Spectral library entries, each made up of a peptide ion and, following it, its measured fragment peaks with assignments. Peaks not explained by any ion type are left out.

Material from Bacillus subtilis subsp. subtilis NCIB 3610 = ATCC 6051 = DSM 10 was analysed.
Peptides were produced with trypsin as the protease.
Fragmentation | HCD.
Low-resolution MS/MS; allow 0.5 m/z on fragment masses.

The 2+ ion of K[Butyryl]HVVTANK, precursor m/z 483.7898
243.06 | 32 y2-H2O
261.08 | 54 y2
332.14 | 37 y3
336.25 | 100 b2
433.09 | 53 y4
435.13 | 45 b3
475.06 | 95 parent-H2O(2+)
532.23 | 28 y5
534.26 | 34 b4
631.23 | 62 y6
632.32 | 23 y6 M+1
768.34 | 41 y7
Estimated probability: 90%

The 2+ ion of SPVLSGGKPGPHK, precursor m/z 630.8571
266.17 | 15 y2-H2O or b3-H2O
284.15 | 87 y2 or b3
369.17 | 26 a4
379.14 | 8 b4-H2O
397.21 | 29 b4
398.14 | 9 b4 M+1
438.20 | 8 y4
484.21 | 16 b5
489.52 | 19 y10(2+) or b11(2+)
517.19 | 13 y5-H2O
535.27 | 64 y5
536.28 | 8 y5 M+1
538.99 | 7 y11(2+)
578.40 | 8 y12-H2O(2+)
587.45 | 29 y12(2+)
621.96 | 29 parent-H2O(2+)
720.28 | 11 y7
777.29 | 47 y8
778.39 | 17 y8 M+1
864.37 | 100 y9
865.40 | 26 y9 M+1
977.50 | 57 y10
978.55 | 16 y10 M+1
1076.70 | 14 y11
Estimated probability: 99%

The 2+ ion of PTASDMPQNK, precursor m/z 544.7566
243.06 | 15 y2-H2O
252.07 | 23 b3-H2O
261.20 | 32 y2
371.17 | 19 y3-H2O
454.15 | 11 b5-H2O
468.16 | 12 y4-H2O
472.24 | 27 b5
486.35 | 100 y4
603.27 | 11 b6
617.24 | 30 y5
819.29 | 28 y7
890.25 | 35 y8
891.34 | 17 y8 M+1
991.40 | 34 y9
992.46 | 14 y9 M+1
Estimated probability: 99%

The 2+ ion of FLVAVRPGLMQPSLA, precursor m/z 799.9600
203.16 | 27 y2
233.21 | 70 a2
243.20 | 24 b2-H2O
261.14 | 89 b2
360.16 | 32 b3
387.16 | 100 y4
388.11 | 18 y4 M+1
413.27 | 15 b4-H2O
431.18 | 19 b4
530.20 | 26 b5
686.32 | 68 b6
687.28 | 25 b6 M+1
791.08 | 17 parent-H2O(2+)
913.37 | 16 y9
1084.62 | 29 b10
Estimated probability: 99%